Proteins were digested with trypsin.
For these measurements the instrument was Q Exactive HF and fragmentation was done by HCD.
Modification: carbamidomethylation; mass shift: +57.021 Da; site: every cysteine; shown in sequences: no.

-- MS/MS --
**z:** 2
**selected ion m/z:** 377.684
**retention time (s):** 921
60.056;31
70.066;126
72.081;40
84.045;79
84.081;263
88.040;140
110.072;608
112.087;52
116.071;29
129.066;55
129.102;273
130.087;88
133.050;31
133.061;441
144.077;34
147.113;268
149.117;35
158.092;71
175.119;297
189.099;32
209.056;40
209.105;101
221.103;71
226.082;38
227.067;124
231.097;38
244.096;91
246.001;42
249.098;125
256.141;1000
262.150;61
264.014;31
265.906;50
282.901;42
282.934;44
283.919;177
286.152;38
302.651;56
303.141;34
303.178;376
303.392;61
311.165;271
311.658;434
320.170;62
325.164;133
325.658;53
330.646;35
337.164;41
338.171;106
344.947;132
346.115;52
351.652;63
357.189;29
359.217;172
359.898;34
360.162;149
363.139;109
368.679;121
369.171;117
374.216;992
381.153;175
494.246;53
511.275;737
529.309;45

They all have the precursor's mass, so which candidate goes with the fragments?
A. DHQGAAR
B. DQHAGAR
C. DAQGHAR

Candidate B.

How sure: very high
Fragment annotation: Q-NH3 immonium 84.045, a1 88.040, H immonium 110.072, R-NH3 immonium 112.087, AG internal 129.066, y1-NH3 158.092, y1 175.119, HA internal 209.105, b2-H2O 226.082, b2-NH3 227.067, b2 244.096, y5++ 256.141, y3-NH3 286.152, y3 303.178, y6-NH3++ 311.658, y6++ 320.170, QHA internal 337.164, y4-NH3 357.189, b3-H2O 363.139, precursor-H2O++ 368.679, precursor-NH3++ 369.171, y4 374.216, b3 381.153, y5-NH3 494.246, y5 511.275